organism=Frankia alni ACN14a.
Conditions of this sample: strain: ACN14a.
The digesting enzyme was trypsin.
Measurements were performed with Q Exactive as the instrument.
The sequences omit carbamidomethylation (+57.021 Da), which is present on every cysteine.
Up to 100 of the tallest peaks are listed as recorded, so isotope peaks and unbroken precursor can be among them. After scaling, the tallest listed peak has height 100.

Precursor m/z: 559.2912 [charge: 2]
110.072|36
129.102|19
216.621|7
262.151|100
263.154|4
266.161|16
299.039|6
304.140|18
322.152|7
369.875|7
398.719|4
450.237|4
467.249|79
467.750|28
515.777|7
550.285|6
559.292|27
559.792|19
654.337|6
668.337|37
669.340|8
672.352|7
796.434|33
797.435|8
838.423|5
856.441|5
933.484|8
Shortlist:
#1 SPHKYKDSR [99%]
Modified residues: none | Molecular formula: C48H76N16O15 | Explained intensity: 90% | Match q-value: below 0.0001 | Protein match: Small ribosomal subunit protein uS10 (rpsJ, Q0RRS2) | Residues: 54-62 | Measured neutral mass: 1116.568 Da | Order not fixed by the main ion series: Y5-D7, S8-R9
Ion assignments:
- 110.072: imm H
- 216.621: b4-H2O 2+
- 262.151: y2
- 263.154: y2 13C
- 266.161: int(HK)
- 304.140: b3-H2O
- 322.152: b3
- 398.719: y6 2+
- 467.249: y7 2+
- 467.750: y7 2+ 13C
- 515.777: y8 2+
- 550.285: prec-H2O 2+
- 559.292: prec 2+
- 559.792: prec 2+ 13C
- 668.337: y5
- 669.340: y5 13C
- 796.434: y6
- 797.435: y6 13C
- 838.423: b7-H2O
- 856.441: b7
- 933.484: y7